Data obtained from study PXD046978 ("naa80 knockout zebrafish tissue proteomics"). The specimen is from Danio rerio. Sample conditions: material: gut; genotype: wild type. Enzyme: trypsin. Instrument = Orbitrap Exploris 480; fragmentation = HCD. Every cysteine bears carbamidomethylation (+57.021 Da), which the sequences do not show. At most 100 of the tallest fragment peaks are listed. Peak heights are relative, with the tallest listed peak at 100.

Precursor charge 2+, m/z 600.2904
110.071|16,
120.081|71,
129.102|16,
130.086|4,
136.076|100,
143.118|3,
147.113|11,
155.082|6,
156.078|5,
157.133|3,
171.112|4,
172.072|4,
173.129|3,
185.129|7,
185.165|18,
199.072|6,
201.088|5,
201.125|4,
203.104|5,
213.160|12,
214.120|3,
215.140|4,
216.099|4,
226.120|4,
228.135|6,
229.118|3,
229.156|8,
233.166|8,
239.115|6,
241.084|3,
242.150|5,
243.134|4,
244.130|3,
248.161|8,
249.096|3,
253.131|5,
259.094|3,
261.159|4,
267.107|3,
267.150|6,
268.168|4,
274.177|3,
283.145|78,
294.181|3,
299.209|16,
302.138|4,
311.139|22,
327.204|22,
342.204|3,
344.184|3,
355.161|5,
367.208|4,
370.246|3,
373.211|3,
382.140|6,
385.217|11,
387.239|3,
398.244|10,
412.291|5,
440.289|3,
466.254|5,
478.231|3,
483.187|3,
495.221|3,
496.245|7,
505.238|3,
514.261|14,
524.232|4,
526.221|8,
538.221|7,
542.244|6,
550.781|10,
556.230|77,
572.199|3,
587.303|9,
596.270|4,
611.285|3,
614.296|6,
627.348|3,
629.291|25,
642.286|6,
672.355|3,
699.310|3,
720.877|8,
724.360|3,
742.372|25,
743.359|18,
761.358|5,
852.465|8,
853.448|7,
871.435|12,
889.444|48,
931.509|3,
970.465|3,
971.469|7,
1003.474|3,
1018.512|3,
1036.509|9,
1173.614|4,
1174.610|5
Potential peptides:
- YFFIDEHTK [99%]
PTMs: none
Theoretical neutral mass: 1198.5659 Da
Share of listed intensity explained: 53%
Cleavages seen: 8 of 8
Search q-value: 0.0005
Source protein: Epiplakin isoform X1 (eppk1, A0AC58HX54)
Peptide ends: one end was not made by the enzyme
Peaks accounted for: Imm-H at 110.071; Imm-F at 120.081; y1-H2O+ at 129.102; y1-NH3+ at 130.086; Imm-Y at 136.076; y1+ at 147.113; internal ID-CO at 201.125; internal ID at 229.118; internal FI-CO at 233.166; internal HT at 239.115; y2+ at 248.161; internal EH-H2O at 249.096; internal FI at 261.159; internal EH at 267.107; a2+ at 283.145; b2+ at 311.139; y3-H2O+ at 367.208; y3+ at 385.217; internal DEHT at 483.187; internal IDEH at 495.221; y4-H2O+ at 496.245; y4+ at 514.261; y5-H2O+ at 611.285; y5+ at 629.291; y6-H2O+ at 724.360; y6+ at 742.372; y7-H2O+ at 871.435; y7+ at 889.444; y8-H2O+ at 1018.512; y8+ at 1036.509